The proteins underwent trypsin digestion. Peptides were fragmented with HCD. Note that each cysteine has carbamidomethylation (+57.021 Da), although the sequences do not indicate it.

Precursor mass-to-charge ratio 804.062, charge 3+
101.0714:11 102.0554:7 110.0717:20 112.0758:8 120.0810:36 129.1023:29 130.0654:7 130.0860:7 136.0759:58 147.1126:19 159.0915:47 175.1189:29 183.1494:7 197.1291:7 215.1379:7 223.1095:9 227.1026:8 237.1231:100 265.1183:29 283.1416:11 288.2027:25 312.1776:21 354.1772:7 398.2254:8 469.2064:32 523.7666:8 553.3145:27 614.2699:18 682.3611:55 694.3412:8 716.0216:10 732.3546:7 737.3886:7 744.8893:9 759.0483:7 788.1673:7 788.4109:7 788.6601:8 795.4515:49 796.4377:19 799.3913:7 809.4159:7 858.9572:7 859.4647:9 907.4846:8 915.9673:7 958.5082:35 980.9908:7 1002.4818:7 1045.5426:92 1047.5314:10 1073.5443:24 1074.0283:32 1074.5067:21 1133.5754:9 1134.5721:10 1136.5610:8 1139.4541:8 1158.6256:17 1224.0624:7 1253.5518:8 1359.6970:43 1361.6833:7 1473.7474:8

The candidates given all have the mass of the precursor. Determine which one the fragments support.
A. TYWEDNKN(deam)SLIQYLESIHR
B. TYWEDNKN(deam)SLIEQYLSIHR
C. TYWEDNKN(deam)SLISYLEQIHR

C

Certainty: high, 98%
Explained peaks: imm. Q = 101.0714 | imm. E = 102.0554 | imm. H = 110.0717 | imm. Y = 136.0759 | imm. W = 159.0915 | y1+ = 175.1189 | a2+ = 237.1231 | b2+ = 265.1183 | y2+ = 312.1776 | y6++ = 398.2254 | b7++ = 469.2064 | y4+ = 553.3145 | y5+ = 682.3611 | y17+++ = 716.0216 | y12++ = 737.3886 | y6+ = 795.4515 | y15++ = 915.9673 | y7+ = 958.5082 | y8+ = 1045.5426 | b9+ = 1139.4541 | y9+ = 1158.6256